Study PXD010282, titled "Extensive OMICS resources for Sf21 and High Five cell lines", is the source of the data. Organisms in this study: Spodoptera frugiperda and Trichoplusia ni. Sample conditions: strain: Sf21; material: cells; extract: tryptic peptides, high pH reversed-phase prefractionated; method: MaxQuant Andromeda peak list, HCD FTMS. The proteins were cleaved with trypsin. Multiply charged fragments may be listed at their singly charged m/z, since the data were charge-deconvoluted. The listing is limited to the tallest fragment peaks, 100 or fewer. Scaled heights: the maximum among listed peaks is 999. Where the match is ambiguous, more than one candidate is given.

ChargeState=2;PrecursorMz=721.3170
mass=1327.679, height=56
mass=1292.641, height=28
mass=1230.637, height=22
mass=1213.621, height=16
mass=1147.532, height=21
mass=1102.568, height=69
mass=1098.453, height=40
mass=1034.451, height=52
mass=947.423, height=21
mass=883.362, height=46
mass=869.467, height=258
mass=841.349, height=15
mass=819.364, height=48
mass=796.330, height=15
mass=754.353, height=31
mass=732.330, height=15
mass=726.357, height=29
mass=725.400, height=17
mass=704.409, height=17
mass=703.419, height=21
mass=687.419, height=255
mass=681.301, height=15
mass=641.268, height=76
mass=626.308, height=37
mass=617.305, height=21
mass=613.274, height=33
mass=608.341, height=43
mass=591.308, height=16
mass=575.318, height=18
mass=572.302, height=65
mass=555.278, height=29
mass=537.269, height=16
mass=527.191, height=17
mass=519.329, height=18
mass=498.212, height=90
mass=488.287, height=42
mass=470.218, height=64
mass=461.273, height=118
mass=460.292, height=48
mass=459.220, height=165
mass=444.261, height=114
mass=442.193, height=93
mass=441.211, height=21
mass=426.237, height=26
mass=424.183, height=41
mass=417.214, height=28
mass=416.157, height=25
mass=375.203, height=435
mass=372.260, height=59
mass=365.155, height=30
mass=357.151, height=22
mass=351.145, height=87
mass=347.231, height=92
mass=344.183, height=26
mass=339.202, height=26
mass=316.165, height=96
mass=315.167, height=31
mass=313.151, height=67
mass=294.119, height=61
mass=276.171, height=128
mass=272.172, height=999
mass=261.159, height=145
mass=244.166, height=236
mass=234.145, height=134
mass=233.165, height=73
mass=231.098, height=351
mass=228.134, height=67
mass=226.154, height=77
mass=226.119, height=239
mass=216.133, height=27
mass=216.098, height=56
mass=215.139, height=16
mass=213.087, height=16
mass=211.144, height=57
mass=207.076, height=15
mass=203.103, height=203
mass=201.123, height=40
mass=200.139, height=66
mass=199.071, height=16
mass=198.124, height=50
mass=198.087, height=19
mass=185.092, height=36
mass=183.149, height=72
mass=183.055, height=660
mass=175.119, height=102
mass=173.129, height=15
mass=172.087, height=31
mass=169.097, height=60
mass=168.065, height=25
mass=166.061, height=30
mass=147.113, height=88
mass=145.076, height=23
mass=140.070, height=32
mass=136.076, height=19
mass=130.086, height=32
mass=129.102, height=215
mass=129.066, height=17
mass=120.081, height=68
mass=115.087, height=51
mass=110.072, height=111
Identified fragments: {"175.119": "y1+", "272.172": "y2+", "681.301": "y5+", "796.330": "y6+", "883.362": "y7+", "1098.453": "y9+", "231.098": "b2+", "344.183": "b3+", "617.305": "y5-CH4SO+", "732.330": "y6-CH4SO+", "819.364": "y7-CH4SO+", "947.423": "y8-CH4SO+", "1034.451": "y9-CH4SO+", "1147.532": "y10-CH4SO+", "213.087": "b2-H2O+", "203.103": "a2+", "120.081": "imm F"}
Plausible peptides:
1. TELSQSDM[+15.9949]FDPR - almost certain, 99%
Molecular formula: C59H92N16O24S
Monoisotopic mass: 1440.6191 Da
Precursor error: +0.2 ppm
Intensity explained: 25%
Bond coverage: 7 of 11